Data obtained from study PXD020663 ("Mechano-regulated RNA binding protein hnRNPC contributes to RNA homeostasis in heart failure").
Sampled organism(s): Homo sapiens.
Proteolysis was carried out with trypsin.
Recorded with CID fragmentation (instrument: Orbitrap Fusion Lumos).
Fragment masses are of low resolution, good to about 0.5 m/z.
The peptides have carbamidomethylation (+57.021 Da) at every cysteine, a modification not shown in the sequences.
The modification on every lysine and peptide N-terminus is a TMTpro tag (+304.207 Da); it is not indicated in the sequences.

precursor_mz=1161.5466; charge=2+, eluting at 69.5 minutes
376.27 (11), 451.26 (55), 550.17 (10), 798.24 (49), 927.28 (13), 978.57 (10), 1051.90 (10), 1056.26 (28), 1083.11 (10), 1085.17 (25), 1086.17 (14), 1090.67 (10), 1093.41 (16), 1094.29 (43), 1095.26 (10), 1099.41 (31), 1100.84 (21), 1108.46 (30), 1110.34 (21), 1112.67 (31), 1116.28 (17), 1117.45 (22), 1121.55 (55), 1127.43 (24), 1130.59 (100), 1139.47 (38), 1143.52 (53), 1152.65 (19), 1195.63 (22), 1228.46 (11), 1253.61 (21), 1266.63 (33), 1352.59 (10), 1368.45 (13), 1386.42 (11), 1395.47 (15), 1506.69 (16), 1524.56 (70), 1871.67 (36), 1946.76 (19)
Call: ACFDEEATGTIQEDYLR
Confidence: confident
Mods: only the fixed ones; Theoretical neutral mass: 2321.0806 Da; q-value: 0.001; Cleavage: one end was not made by the enzyme
Fragment matches:
376.27	b1
451.26	y3
798.24	b4
927.28	b5
1056.26	b6
1094.29	y9
1095.26	y9 iso1
1099.41	a7
1110.34	b7-17
1127.43	b7
1152.65	parent-18^2+
1195.63	y10
1228.46	b8
1266.63	y11
1368.45	b10-18
1386.42	b10
1395.47	y12
1506.69	y13-18
1524.56	y13
1871.67	b14
1946.76	y16